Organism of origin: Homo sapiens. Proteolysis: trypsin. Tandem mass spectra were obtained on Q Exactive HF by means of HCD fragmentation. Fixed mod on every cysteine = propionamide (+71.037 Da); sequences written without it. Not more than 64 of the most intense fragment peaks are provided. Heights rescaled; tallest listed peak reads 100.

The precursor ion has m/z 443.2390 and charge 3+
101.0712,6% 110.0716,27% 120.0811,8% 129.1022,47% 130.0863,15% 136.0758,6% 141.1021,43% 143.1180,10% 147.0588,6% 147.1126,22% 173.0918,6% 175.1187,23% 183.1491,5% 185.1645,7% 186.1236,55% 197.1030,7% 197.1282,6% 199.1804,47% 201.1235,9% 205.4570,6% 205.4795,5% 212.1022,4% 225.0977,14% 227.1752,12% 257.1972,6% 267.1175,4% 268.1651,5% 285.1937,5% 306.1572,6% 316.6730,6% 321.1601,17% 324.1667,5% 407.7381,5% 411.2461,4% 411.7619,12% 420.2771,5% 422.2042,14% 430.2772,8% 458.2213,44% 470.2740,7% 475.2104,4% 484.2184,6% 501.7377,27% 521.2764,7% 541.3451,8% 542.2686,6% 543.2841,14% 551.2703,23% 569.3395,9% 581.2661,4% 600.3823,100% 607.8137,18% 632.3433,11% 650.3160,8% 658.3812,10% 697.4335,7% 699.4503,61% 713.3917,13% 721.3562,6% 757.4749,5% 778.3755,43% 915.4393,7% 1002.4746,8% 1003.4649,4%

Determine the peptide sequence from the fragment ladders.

The 3+ precursor at m/z 443.2390 corresponds to a neutral mass of 1326.695 Da.

y fragments, read from the C-terminus, starting with one water and one proton (19.018):
y1 147.1126: +128.0948 = K
y2 321.1601: +174.0475 = C(+71.04)
y3 422.2042: +101.0441 = T
y4 521.2764: +99.0722 = V
y5 650.3160: +129.0396 = E
y6 721.3562: +71.0402 = A
y7 778.3755: +57.0193 = G
y8 915.4393: +137.0638 = H
y9 1002.4746: +87.0353 = S
Interval from the last y ion to the full peptide (MH+): 325.23 = an unread stretch

Reading, N- to C-terminus: [gap 325.23]SHGAEVTCK (unresolved stretches are given as masses).

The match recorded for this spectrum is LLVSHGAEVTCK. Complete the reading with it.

The gap of 325.23 is LLV, calculated 325.237.
Total: 1326.697 Da calculated, 1326.695 Da from the precursor.

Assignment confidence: firm, 99%
Ion assignments: 110.07 immonium H | 129.10 y1-H2O | 130.09 y1-NH3 | 147.11 y1 | 199.18 a2 | 227.18 b2 | 306.16 internal-VSH-H2O | 321.16 y2 | 324.17 internal-VSH | 422.20 y3 | 458.22 y8 2+ | 501.74 y9 2+ | 521.28 y4 | 542.27 y10-H2O 2+ | 551.27 y10 2+ | 607.81 y11 2+ | 650.32 y5 | 721.36 y6 | 778.38 y7 | 915.44 y8 | 1002.47 y9